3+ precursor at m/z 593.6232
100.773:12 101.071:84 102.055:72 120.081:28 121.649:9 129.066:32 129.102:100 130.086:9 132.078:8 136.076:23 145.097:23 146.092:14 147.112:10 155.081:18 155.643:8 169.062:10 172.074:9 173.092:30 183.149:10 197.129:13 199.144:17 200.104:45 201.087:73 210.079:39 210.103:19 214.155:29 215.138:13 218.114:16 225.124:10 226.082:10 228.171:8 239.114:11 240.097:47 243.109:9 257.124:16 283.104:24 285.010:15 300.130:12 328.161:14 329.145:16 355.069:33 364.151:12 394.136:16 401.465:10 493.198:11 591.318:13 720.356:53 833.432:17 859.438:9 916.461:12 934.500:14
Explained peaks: 218.114 [y2 +QA] | 228.171 [b2 +KV] | 591.318 [b5 +SFE] | 720.356 [b6 +E] | 833.432 [b7 +L] | 934.500 [b8 +T] | 200.104 [y2-H2O] | 201.087 [y2-NH3] | 328.161 [y3-H2O] | 329.145 [y3-NH3] | 916.461 [b8-H2O] | 300.130 [int GNQ] | 364.151 [int SFE] | 101.071 [Imm-Q] | 102.055 [Imm-E] | 120.081 [Imm-F]
Best candidate: KVSFEELTAEGNQQQA
Certainty: 90%
Mods: none | Formula: C75H119N21O29 | Calculated monoisotopic mass: 1777.8483 Da | Precursor mass error: -0.3 ppm | Intensity explained: 42% | Backbone bonds with an ion: 6 of 15 | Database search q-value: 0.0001 | Taxon: Cupriavidus necator | Order not shown by the fragments: K1-V2, S3-E5, A9-Q14, Q15-A16

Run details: Sample from Cupriavidus necator H16. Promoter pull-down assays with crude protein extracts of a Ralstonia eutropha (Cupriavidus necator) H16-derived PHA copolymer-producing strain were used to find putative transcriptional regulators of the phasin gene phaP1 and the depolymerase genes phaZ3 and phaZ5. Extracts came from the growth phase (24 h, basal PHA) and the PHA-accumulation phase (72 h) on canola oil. The peptides come from proteins digested with trypsin. Measured on Q Exactive HF. These are deconvoluted peaks, so an ion of higher charge, the precursor included, can appear at its 1+ m/z.